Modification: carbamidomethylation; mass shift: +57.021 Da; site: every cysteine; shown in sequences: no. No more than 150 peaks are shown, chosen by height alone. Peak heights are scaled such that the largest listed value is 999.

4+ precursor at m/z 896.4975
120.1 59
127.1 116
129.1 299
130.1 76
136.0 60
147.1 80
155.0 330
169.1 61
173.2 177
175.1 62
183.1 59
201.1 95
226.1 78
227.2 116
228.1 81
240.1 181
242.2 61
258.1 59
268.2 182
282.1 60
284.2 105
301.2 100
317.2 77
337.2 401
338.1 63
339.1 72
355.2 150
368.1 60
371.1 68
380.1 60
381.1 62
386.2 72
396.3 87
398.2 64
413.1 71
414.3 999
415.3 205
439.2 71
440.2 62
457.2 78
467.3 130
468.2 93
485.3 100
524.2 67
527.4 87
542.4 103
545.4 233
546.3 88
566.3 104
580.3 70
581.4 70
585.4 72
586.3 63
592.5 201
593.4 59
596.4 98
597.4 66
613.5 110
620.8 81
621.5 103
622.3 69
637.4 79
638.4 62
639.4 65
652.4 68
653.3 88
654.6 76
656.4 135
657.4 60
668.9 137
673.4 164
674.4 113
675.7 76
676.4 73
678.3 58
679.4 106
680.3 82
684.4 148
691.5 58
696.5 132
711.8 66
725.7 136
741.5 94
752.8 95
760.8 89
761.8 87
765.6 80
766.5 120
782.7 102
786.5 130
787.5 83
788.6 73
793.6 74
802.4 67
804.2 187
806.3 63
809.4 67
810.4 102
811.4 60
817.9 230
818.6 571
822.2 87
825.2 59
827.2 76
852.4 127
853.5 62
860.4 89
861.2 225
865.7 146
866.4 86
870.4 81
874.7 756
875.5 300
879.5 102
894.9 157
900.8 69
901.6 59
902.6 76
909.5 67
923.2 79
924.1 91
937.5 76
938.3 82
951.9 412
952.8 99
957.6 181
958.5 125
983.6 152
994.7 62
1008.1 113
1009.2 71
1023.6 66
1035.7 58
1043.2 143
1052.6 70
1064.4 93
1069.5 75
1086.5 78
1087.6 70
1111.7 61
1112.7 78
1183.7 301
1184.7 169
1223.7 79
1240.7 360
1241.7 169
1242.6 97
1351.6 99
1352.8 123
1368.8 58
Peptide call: VKGSLGAAGELKGPAIGGALPGISIQGPEGNLQMPGIK
Est. probability: 99%
PTMs: none | Chemical formula: C158H268N44O48S | Theoretical neutral mass: 3581.9603 Da | Matched intensity: 44% | Bond coverage: 26 of 37 | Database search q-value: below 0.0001 | Protein's organism: Mus musculus | Neutral mass: 3581.961 Da | Order taken from the database: V1-L5, G13-A15, A19-L20, S24-I25, G30-N31, G36-I37
Explained peaks: 414.3 is y4; 874.7 is b20++; 951.9 is b22++; 337.2 is y6++; 1240.7 is y12; 1183.7 is y11; 129.1 is y1-H2O; 545.4 is y5; 415.3 is y4 iso1; 592.5 is y11++; 268.2 is b3-NH3; 957.6 is y9; 1184.7 is y11 iso1; 1241.7 is y12 iso1; 673.4 is y6; 983.6 is b11; 684.4 is b8; 865.7 is b20-H2O++; 668.9 is b15++; 725.7 is b16++; 656.4 is y6-NH3 or a8; 786.5 is y7; 958.5 is y9 iso1; 1008.1 is b23++; 613.5 is b7; 542.4 is b6; 782.7 is b18++; 485.3 is b5; 596.4 is b7-NH3; 741.5 is b9; 546.3 is y5 iso1; 396.3 is y4-H2O; 527.4 is y5-H2O; 787.5 is y7 iso1; 620.8 is y12++; 870.4 is b10; 147.1 is y1; 1223.7 is y12-NH3; 923.2 is b21++; 1086.5 is y10; 317.2 is y3; 1111.7 is b12; 1368.8 is y13

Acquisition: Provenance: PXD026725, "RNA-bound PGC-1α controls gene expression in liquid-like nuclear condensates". Taxonomy: Mus musculus. enzyme=trypsin. Fragment masses are of low resolution, good to about 0.5 m/z.